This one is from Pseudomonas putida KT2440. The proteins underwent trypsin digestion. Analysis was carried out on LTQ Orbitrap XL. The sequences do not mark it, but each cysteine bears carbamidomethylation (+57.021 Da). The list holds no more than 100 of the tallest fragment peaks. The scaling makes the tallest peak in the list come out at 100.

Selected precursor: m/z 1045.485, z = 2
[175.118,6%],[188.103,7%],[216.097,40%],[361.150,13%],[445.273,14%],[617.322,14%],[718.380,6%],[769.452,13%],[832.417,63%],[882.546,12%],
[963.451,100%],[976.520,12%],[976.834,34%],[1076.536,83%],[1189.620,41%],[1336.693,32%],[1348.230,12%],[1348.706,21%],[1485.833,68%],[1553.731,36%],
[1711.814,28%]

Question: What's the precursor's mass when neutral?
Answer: In daltons, 2088.955, from (m/z − 1.00728) × 2.

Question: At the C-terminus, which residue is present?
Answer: Lysine, symbol K.

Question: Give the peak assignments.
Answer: 963.451 y9+, 1076.536 y10+, 832.417 y8+, 1189.620 y11+, 216.097 b2+, 1553.731 y14+, 1336.693 y12+, 1711.814 y16+, 617.322 y6+, 445.273 y4+, 361.150 b3-H2O+, 188.103 a2+, 718.380 y7+

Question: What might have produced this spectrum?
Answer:
- NTYGTGCFLLMNTGDQAVK, very high, 99%

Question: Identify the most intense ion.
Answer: The peak at m/z 963.451 is assigned to y9+, which represents the last 9 residues (MNTGDQAVK), charge 1+.